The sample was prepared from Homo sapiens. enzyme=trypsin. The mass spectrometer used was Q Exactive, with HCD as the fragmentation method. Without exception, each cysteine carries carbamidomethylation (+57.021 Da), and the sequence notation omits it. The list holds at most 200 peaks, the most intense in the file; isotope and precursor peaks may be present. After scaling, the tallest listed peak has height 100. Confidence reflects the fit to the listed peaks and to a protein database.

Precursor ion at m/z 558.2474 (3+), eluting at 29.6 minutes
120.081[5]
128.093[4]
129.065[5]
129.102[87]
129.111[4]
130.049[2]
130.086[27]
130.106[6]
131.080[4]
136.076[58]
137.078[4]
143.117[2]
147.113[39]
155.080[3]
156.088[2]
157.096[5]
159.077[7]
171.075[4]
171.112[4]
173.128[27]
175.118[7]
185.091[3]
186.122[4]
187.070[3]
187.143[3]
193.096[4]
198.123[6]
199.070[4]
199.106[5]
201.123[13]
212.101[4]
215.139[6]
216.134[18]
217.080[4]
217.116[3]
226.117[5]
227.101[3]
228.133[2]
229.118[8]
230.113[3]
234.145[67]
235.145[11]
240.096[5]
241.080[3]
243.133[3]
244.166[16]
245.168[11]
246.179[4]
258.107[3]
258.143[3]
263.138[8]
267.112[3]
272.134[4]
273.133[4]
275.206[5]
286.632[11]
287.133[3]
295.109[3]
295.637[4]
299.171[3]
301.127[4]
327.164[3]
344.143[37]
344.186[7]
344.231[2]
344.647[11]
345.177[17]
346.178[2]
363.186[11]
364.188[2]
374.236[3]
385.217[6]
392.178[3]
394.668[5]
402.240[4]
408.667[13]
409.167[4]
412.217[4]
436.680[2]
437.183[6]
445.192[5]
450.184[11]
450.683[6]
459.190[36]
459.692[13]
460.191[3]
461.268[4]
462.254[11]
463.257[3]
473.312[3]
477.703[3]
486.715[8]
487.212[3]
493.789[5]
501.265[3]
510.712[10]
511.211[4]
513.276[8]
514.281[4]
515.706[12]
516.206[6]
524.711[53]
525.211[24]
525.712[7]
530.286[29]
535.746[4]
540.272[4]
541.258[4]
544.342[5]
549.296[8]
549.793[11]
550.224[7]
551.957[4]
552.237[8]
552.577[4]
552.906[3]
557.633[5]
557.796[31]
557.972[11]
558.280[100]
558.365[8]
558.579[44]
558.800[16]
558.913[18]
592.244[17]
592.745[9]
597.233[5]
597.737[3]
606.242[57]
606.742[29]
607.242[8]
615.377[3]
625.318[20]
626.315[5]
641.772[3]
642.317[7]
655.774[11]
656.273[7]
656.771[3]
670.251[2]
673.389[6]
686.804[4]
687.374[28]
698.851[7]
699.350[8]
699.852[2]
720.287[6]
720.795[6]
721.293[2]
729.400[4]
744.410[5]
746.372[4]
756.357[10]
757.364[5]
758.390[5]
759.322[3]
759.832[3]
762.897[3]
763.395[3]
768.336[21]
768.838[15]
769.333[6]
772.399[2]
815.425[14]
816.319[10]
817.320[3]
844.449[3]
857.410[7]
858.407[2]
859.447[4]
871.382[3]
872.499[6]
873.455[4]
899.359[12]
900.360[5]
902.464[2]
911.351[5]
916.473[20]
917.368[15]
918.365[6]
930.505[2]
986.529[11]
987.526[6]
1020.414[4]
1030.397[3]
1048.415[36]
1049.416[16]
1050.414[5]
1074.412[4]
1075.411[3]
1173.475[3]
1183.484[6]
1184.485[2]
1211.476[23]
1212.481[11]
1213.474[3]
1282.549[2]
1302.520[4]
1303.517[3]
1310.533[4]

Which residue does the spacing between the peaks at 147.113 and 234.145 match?
Here the gap is 87.032, a match for serine (S) with its residue mass of 87.032.

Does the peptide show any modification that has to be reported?
None.

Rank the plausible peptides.
HYRDDETMYVESK (very high, 99%)

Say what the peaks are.
y1-H2O at 129.102 | y2 at 234.145 | imm(Y) at 136.076 | b9++ at 606.242 | b8++ at 524.711 | y1 at 147.113 | b5++ at 344.143 | b8 at 1048.415 | b7++ at 459.190 | b9++ 13C at 606.742 | y1-NH3 at 130.086 | b8++ 13C at 525.211 | b9 at 1211.476 | y12++ at 768.336 | y5 at 625.318 | y2-H2O at 216.134 | y3-H2O at 345.177 | b8 13C at 1049.416 | y12++ 13C at 768.838 | b7 at 917.368 | b7++ 13C at 459.692 | b6++ at 408.667 | b8-H2O++ at 515.706 | b7-H2O at 899.359 | int. YV-CO at 235.145 | y4 at 462.254 | b9 13C at 1212.481 | b5++ 13C at 344.647 | b10++ at 655.774 | b7-H2O++ at 450.184 | y3 at 363.186 | b4++ at 286.632 | y6 at 756.357 | b6 at 816.319 | precursor-H2O+++ at 552.237 | int. YV at 263.138 | b9++ 13C2 at 607.242 | b3++ at 229.118 | y7 at 857.410 | b8++ 13C2 at 525.712 | int. YRDD at 550.224 | b10++ 13C at 656.273 | a9 at 1183.484 | int. RDDE at 516.206 | y12++ 13C2 at 769.333 | b7-H2O++ 13C at 450.683 | b7 13C at 918.365 | y6 13C at 757.364 | b7-H2O 13C at 900.360 | b9-H2O++ at 597.233 | b8 13C2 at 1050.414 | b10 at 1310.533 | precursor-H2O+++ 13C at 552.577 | a8 at 1020.414 | imm(Y) 13C at 137.078 | b2 at 301.127 | int. ES-H2O at 199.070 | b6++ 13C at 409.167 | int. ES at 217.080 | int. RD at 272.134 | y11++ at 686.804 | a2 at 273.133 | b9-H2O++ 13C at 597.737 | b9 13C2 at 1213.474 | int. MY at 295.109 | b10++ 13C2 at 656.771 | b6 13C at 817.320 | y2-NH3 at 217.116 | b8-H2O at 1030.397 | b7++ 13C2 at 460.191 | int. YVE at 392.178 | y12-H2O++ at 759.322 | y4 13C at 463.257 | b4++ 13C at 287.133 | y3 13C at 364.188 | y3-H2O 13C at 346.178 | a10 at 1282.549 | y7 13C at 858.407 | b5-NH3 at 670.251 | a9 13C at 1184.485

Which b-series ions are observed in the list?
b2, b3, b4, b5, b6, b7, b8, b9 and b10.

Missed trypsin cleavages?
Cleavage was missed after R3, for a total of 1.

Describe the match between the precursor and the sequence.
The calculated m/z is 558.2472, so the error is +0.3 ppm.

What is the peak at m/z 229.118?
The peak at m/z 229.118 is b3++: the first 3 residues (HYR), charge 2+.